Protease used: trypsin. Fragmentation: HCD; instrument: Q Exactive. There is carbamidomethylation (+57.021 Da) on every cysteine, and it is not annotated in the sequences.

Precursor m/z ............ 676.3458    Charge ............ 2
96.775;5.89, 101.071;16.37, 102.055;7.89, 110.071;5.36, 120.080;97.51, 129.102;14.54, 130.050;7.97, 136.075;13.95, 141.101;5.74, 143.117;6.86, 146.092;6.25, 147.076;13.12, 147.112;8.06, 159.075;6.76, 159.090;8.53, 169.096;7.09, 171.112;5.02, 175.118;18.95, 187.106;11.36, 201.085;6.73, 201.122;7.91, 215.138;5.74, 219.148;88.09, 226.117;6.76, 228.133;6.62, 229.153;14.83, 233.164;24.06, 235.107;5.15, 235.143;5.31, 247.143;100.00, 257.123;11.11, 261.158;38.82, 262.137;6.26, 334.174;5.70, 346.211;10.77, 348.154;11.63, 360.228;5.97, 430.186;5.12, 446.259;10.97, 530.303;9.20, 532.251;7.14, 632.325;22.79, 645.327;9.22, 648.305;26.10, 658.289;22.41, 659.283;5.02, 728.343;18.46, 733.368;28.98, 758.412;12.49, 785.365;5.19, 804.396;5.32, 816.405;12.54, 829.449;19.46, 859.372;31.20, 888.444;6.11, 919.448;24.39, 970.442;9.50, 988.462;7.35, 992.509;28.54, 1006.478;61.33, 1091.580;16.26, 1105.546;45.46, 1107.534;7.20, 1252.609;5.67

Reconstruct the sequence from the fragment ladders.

Precursor m/z 676.3458, charge 2+, neutral mass 1350.677 Da.

y series, read from the C-terminus, starting from water plus a proton (19.018):
y1 147.112: +128.094 = K
y2 262.137: +115.025 = D
y4 446.259: +184.122 = a gap, perhaps A + L/I
y 632.325: +186.066 = a gap, perhaps W, or A + D, or E + G
y 733.368: +101.043 = T
y 919.448: +186.080 = W
y 1006.478: +87.030 = S
y 1105.546: +99.068 = V
y 1252.609: +147.063 = F
Difference between MH+ and the last y ion: 99.08 = V

Beginning at a proton (1.007), read the b ions from the N-terminus:
b2 247.143: +246.136 = a gap, perhaps F + V
b3 346.211: +99.068 = V

Together the steps give VFVSWT<gap 186.066><gap 184.122>DK, with each open stretch written as its mass.

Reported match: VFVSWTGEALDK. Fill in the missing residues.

186.066 = GE (calculated 186.064)
184.122 = AL (calculated 184.121)
Calculated mass 1350.682 Da; observed 1350.677 Da.

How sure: secure
Fragment matches:
ion	m/z
y1+	147.112
y2+	262.137
y4+	446.259
y6+	632.325
y7+	733.368
y8+	919.448
y9+	1006.478
y10+	1105.546
y11+	1252.609
b2+	247.143
b3+	346.211
y1-H2O+	129.102
y9-H2O+	988.462
a2+	219.148
int TG	159.075
int VS-H2O	169.096
int VS	187.106
int EA	201.085
int FVS	334.174
imm. E	102.055
imm. F	120.080
imm. W	159.090